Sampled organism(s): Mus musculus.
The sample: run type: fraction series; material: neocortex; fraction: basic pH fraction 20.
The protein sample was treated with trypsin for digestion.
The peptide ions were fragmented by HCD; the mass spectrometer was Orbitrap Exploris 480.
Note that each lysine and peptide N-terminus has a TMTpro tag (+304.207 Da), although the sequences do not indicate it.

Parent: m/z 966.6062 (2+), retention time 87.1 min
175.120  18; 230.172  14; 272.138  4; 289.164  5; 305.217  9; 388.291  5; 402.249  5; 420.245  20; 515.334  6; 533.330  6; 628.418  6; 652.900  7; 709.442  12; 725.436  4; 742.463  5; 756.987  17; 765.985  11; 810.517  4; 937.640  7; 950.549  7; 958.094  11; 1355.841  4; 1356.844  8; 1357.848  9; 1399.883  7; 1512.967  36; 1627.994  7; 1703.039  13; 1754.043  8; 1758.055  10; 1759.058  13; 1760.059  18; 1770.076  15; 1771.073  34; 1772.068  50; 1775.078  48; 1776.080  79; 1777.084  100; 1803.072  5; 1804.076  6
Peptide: DLKPQNLLINR
Confidence: 0.99
Not ruled out: none
Elemental formula: C74[13C]14H152N20[15N]4O23
Theoretical neutral mass: 1931.1813 Da
Source protein: Cyclin-dependent kinase 5 (Cdk5, P49615)
Location: 126-136
Precursor neutral mass: 1931.198 Da
Residues the ladder does not order: K3-Q5
Fragment assignments:
- 175.12: y1
- 272.14: y2-NH3
- 289.16: y2
- 305.22: intact tag
- 402.25: y3
- 420.25: b1
- 515.33: y4
- 533.33: b2
- 628.42: y5
- 652.90: b6++
- 709.44: b7++
- 725.44: y6-NH3
- 742.46: y6
- 756.99: y10++
- 765.99: b8++
- 937.64: a3
- 950.55: y8-NH3
- 958.09: precursor-NH3++
- 1399.88: y9
- 1512.97: y10